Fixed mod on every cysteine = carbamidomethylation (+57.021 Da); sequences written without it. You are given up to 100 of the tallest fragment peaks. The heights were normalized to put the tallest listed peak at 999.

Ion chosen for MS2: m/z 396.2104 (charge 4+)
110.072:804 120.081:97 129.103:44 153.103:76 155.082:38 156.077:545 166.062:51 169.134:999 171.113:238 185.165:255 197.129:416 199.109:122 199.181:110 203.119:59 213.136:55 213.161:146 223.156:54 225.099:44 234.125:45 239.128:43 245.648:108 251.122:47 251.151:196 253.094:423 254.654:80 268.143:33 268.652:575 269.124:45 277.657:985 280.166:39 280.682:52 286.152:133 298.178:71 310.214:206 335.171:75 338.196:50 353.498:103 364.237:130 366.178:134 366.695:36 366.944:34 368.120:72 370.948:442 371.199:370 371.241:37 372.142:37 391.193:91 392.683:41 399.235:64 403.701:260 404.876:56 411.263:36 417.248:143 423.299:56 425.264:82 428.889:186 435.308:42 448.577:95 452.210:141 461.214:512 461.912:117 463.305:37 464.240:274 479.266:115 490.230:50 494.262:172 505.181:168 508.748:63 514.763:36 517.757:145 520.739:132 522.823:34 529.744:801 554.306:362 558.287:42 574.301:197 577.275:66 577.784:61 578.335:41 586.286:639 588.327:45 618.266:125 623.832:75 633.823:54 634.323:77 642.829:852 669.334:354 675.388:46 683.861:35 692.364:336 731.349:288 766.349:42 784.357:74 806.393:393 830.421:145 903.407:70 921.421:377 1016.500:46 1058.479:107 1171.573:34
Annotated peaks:
mz,ion
110.072,immonium H
156.077,y1+
169.134,PV-CO internal
171.113,a2+
185.165,VL-CO internal
197.129,PV internal
199.109,b2+
213.136,y3++
213.161,VL internal
225.099,HD-CO internal
251.151,y2-H2O+
253.094,HD internal
268.143,ER-H2O internal
268.652,y4-H2O++
277.657,y4++
280.166,b3-H2O+
286.152,ER internal
298.178,b3+
310.214,PVL internal
335.171,y5++
353.498,y8+++
364.237,LLH internal
366.178,LHD internal
368.120,DHD internal
370.948,y12++++
371.199,y12++++ M+1
391.193,y9+++
399.235,ERL internal
403.701,y6++
411.263,b4+
423.299,PVLL internal
425.264,y3+
428.889,y10+++
452.210,y7-H2O++
461.214,y7++
461.912,y11+++
463.305,VLLH internal
479.266,LLHD internal
494.262,y12+++
505.181,HDHD internal
514.763,b9++
520.739,y8-H2O++
529.744,y8++
554.306,y4+
577.275,y9-H2O++
586.286,y9++
633.823,y10-H2O++
634.323,y10-H2O++ M+1
642.829,y10++
669.334,y5+
675.388,PVLLHD internal
692.364,y11++
806.393,y6+
903.407,y7-H2O+
921.421,y7+
1058.479,y8+
1171.573,y9+
ID: TPVLLHDHDERLH, probability 0.99
Modified residues: none; Error: +4.1 ppm; Intensity explained: 81%; Bond coverage: 11 of 12; Protein match: Aminoacylase-1 (ACY1, Q03154); Measured neutral mass: 1580.812 Da

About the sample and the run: The material is from Homo sapiens. The fragments were produced by HCD.